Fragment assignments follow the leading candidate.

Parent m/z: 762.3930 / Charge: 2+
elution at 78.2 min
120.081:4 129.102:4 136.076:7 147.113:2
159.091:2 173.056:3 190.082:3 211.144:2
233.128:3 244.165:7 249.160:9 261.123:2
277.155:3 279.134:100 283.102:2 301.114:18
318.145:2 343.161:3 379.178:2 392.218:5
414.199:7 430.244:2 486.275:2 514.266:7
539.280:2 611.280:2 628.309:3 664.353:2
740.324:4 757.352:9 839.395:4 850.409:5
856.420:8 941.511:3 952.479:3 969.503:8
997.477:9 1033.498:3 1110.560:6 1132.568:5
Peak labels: y2 279.134, y3 392.218, b2 277.155, b9 1033.498, b10 1132.568, y2-H2O 261.123, y9-H2O 969.503, a2 249.160, int(IP) 211.144, int(PYG) 318.145, int(VNE) 343.161, int(PYGPV) 514.266, int(PVNEV) 539.280, int(PYGPVN) 628.309, imm Y 136.076
Proposed sequence: YIPYGPVNEVLPY 80%
Observed mass: 1522.771 Da

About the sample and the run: The sample under study is from Psylliodes chrysocephalus. Recorded for this sample: material: whole body, adult females (pool of 4). For digestion, trypsin was used. Data were collected with HCD fragmentation on Q Exactive.